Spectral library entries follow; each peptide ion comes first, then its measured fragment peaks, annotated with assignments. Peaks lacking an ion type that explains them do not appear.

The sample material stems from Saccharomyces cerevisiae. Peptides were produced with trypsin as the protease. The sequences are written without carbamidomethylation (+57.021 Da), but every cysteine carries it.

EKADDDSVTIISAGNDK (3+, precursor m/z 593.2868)
147.112 = 17 y1; 187.145 = 18 internal-TI-CO; 201.122 = 11 internal-VT;
215.138 = 13 internal-TI; 240.135 = 13 b2-H2O; 243.110 = 9 internal-AGN;
262.140 = 11 y2; 433.202 = 25 y4; 472.204 = 20 b9-H2O 2+;
504.242 = 41 y5; 591.275 = 100 y6; 656.251 = 13 b6-H2O;
704.358 = 71 y7; 743.292 = 18 b7-H2O; 761.297 = 23 b7;
817.441 = 18 y8; 918.492 = 34 y9; 943.401 = 31 b9-H2O;
961.415 = 27 b9; 1056.476 = 10 b10-H2O; 1074.489 = 12 b10
Assignment confidence: 99%